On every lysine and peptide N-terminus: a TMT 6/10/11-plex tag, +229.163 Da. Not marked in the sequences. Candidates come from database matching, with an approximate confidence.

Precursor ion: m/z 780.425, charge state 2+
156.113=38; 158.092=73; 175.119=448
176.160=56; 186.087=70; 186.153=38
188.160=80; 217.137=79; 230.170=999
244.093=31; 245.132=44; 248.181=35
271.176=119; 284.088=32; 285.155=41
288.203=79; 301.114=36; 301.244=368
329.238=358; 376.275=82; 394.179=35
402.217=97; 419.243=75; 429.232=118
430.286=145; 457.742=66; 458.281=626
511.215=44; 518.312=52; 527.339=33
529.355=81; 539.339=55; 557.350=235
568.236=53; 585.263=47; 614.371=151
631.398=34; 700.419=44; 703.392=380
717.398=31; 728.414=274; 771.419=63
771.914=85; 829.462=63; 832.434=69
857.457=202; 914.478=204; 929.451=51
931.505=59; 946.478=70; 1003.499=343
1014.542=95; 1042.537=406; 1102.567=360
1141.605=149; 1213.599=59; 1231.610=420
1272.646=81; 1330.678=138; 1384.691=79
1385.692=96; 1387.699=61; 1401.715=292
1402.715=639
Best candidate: VEVGNEGQVMLR
Reliability: 99%
Mods: only the fixed ones; Calculated mass: 1558.8340 Da; Backbone bonds with an ion: 11 of 11; Residues whose order the peaks leave open: none
Annotated peaks: 230.17: tag ion; 458.28: b2; 175.12: y1; 1231.61: y11; 1042.54: b8; 703.39: y6; 301.24: a1; 1102.57: y10; 329.24: b1; 1003.50: y9; 728.41: b5; 557.35: b3; 914.48: b7; 857.46: b6; 614.37: b4; 1141.61: b9; 430.29: a2; 271.18: y2-NH3; 402.22: y3-NH3; 1014.54: a8; 771.91: precursor-NH3^2; 1272.65: b10; 529.36: a3; 217.14: internal ML-CO; 288.20: y2; 419.24: y3; 158.09: y1-NH3; 946.48: y8; 186.09: internal GQ; 832.43: y7; 829.46: a6; 771.42: precursor-H2O^2; 1213.60: y11-H2O; 539.34: b3-H2O; 518.31: y4; 929.45: y8-NH3; 245.13: internal ML; 700.42: a5; 285.16: internal GQV; 301.11: internal GNE; 244.09: internal NE

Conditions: Species of origin: Drosophila melanogaster. The sample: run type: fraction series; strain: w1118; material: thorax (skeletal muscle), male; mixed conditions: age 1 week and 8 weeks; fraction: 11. Protease: trypsin. Fragmentation was carried out by HCD, with Orbitrap Fusion as the instrument.